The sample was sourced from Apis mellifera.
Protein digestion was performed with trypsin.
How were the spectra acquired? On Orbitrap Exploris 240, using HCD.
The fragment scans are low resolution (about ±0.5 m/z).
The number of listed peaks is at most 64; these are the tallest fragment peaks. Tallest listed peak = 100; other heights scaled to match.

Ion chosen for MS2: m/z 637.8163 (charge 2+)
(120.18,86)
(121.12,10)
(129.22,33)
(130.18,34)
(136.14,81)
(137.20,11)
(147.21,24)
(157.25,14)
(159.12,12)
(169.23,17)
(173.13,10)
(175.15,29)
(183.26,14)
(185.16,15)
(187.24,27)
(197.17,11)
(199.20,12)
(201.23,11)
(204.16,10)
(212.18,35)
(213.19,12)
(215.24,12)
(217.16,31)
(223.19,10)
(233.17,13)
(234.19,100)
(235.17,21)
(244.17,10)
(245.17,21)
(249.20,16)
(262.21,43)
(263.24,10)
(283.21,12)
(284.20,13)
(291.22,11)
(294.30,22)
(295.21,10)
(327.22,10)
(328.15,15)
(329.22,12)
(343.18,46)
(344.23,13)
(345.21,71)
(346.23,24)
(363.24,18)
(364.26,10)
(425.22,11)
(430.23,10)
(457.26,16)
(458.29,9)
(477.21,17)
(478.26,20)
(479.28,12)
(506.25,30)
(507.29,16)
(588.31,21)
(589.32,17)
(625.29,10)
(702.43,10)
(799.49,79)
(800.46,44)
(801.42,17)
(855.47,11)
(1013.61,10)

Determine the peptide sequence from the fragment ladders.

The 2+ precursor ion, m/z 637.8163, has neutral mass 1273.618 Da.

The y ions, taken from the C-terminus, build up from water plus a proton (19.018):
y1 147.21: +128.19 = K/Q
y2 294.30: +147.09 = F
y3 457.26: +162.96 = Y
y4 588.31: +131.05 = M
y5 702.43: +114.12 = N
y6 799.49: +97.06 = P
y8 1013.61: +214.12 = possibly D + V, or L/I + T
Going from the last y ion to the whole peptide (MH+): 261.02 = possibly F + N, or M(+15.99) + N

Series: b; read from: N-terminus; start: a proton (1.007):
b2 262.21: +261.20 = possibly F + N, or M(+15.99) + N
b3 363.24: +101.03 = T

The complement of y 799.49 lies 112.90 from b 363.24: L/I

Sequence with mass gaps: [261.20 Da]TLPNMYF(K/Q). L = Leu or Ile.

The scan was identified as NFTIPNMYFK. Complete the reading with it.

NF weighs 261.111, for the gap of 261.20.
The peptide's calculated mass is 1273.617 Da.

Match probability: 0.99
Assignments: imm F (120.18), y1-H2O (129.22), y1-NH3 (130.18), imm Y (136.14), y1 (147.21), a2 (234.19), b2-H2O (244.17), b2-NH3 (245.17), b2 (262.21), y2 (294.30), b3-H2O (345.21), b3 (363.24), y3 (457.26), y4 (588.31), y5 (702.43), y6 (799.49), y6 M+1 (800.46), y8 (1013.61)